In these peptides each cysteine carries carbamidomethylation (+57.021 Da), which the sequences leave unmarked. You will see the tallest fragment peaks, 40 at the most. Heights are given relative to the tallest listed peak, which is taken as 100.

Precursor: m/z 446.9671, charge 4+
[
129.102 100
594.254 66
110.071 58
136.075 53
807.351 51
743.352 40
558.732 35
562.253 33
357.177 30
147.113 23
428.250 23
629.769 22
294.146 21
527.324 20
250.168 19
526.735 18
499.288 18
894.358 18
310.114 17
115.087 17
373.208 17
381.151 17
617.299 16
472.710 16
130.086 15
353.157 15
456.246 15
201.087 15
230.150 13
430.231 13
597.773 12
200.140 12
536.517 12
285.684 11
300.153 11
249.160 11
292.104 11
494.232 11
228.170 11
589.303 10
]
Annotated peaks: 147.113 y1, 294.146 y2, 494.232 y4, 807.351 y7, 472.710 y8 2+, 558.732 y10 2+, 594.254 y11 2+, 629.769 y12 2+, 228.170 b2, 428.250 b4, 527.324 b5, 129.102 y1-H2O, 130.086 y1-NH3, 230.150 y2-CH4SO, 430.231 y4-CH4SO, 743.352 y7-CH4SO, 526.735 y10-CH4SO 2+, 562.253 y11-CH4SO 2+, 597.773 y12-CH4SO 2+, 300.153 int AEV, 310.114 int GDH, 381.151 int AGDH, 110.071 H immonium
Best match: VKAEVAAGDHPTDAEM(+15.99)K, probability 0.99
PTMs: oxidation on M16 | Calculated mass: 1783.8411 Da | Precursor error: -1.0 ppm | Bonds covered: 10 of 16 | Protein match: Peptidyl-prolyl cis-trans isomerase FKBP4 (Fkbp4, P30416) | Precursor neutral mass: 1783.839 Da | Stretches of unproven order: V1-K2, A3-E4, G8-D9, P11-D13, A14-E15

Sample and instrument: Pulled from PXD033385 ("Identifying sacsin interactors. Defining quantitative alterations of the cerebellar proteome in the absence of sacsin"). The study covers Homo sapiens and Mus musculus. The sample: strain: C57BL/6; material: cerebellum; genotype: wild type; extract: whole tissue lysate (8 M urea); method: Orbitrap Exploris 480. Proteins were cut into peptides with trypsin. Fragmented using HCD.